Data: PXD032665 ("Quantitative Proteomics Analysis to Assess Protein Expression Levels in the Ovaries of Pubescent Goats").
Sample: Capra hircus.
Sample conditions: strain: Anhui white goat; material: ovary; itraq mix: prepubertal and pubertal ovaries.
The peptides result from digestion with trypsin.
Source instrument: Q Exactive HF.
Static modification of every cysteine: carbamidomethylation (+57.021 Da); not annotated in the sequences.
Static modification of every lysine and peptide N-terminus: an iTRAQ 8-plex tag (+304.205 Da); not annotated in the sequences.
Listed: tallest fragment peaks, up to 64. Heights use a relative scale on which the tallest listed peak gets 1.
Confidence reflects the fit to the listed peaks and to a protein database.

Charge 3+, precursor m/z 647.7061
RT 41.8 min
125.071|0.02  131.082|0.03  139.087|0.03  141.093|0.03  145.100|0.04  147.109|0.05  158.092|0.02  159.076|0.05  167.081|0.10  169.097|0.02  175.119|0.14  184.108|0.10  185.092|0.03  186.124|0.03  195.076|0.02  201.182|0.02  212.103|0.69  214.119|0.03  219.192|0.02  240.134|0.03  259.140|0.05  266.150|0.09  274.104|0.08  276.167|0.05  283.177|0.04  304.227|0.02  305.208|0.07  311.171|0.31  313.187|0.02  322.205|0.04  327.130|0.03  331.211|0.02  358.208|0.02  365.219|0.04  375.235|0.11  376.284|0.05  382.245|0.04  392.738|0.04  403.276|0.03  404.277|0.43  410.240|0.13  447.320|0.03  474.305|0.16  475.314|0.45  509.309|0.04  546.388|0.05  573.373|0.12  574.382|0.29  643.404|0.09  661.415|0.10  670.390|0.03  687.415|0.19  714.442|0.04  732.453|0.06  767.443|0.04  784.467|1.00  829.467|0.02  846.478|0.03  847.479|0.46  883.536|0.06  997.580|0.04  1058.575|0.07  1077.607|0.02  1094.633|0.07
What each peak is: 175.119 -> y1 | 276.167 -> y2 | 375.235 -> y3 | 474.305 -> y4 | 573.373 -> y5 | 687.415 -> y6 | 784.467 -> y7 | 392.738 -> y7++ | 883.536 -> y8 | 997.580 -> y9 | 1094.633 -> y10 | 404.277 -> b1 | 475.314 -> b2 | 574.382 -> b3 | 661.415 -> b4 | 732.453 -> b5 | 847.479 -> b6 | 1058.575 -> b8 | 158.092 -> y1-NH3 | 259.140 -> y2-NH3 | 358.208 -> y3-NH3 | 670.390 -> y6-NH3 | 767.443 -> y7-NH3 | 1077.607 -> y10-NH3 | 643.404 -> b4-H2O | 714.442 -> b5-H2O | 829.467 -> b6-H2O | 376.284 -> a1 | 447.320 -> a2 | 546.388 -> a3 | 131.082 -> SA-CO internal | 159.076 -> SA internal | 184.108 -> PN-CO internal | 186.124 -> NV-CO internal | 212.103 -> PN internal | 214.119 -> NV internal | 274.104 -> SAD internal | 311.171 -> PNV internal | 313.187 -> NVV internal | 327.130 -> DPN internal | 410.240 -> VPNV internal | 509.309 -> PNVVV internal
Suggested sequence: VAVSADPNVPNVVVTR
Estimated probability: 99%
PTMs: only the fixed ones
Molecular formula: C78[13C]7H145N24[15N]O26
Monoisotopic mass: 1940.0998 Da
Mass error: -1.7 ppm
Share of listed intensity explained: 88%
Bond coverage: 15 of 15
Protein match: Rho GDP-dissociation inhibitor 1 (ARHGDIA, A0A452FK82)
Position in protein: 59-74
Organism: Capra hircus
Observed mass: 1940.096 Da
Residues the ladder does not order: none